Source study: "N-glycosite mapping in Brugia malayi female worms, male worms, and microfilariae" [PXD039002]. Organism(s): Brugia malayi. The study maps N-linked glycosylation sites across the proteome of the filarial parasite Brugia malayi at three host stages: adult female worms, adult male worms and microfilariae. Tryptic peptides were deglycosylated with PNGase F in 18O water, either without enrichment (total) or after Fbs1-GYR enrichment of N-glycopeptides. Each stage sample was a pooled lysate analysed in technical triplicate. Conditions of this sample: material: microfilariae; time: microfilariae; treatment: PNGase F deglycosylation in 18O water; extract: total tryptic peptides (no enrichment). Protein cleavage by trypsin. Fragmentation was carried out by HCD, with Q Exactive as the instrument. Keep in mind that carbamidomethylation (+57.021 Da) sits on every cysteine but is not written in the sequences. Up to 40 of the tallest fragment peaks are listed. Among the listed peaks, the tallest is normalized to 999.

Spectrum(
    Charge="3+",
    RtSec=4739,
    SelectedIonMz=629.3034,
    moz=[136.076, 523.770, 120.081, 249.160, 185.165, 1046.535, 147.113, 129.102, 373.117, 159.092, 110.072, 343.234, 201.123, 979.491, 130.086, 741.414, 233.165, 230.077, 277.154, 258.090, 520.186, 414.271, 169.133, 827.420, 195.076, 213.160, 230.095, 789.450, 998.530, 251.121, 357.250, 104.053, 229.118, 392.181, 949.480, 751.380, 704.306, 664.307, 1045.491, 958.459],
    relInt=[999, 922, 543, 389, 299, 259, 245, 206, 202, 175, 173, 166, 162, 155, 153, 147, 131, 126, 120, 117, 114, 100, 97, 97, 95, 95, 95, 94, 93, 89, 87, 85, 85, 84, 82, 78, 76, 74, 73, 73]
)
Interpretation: TDNNDIVLSHIESLCR
Confidence: 0.60
Other possibilities: DDTGRYTVTAINSAGESK selected as M+1 0.10
Another sequence also explains some of the peaks.
Precursor neutral mass: 1884.888 Da
Fragment ions for the first candidate:
- 110.072: immonium H
- 664.307: y5
Probably co-isolated: LVPCDFIAPVK/2 at m/z 629.85, with y1 147.113, b2 213.160, y3 343.234, y4 414.271, y7 789.450, y8 949.480, y9 1046.535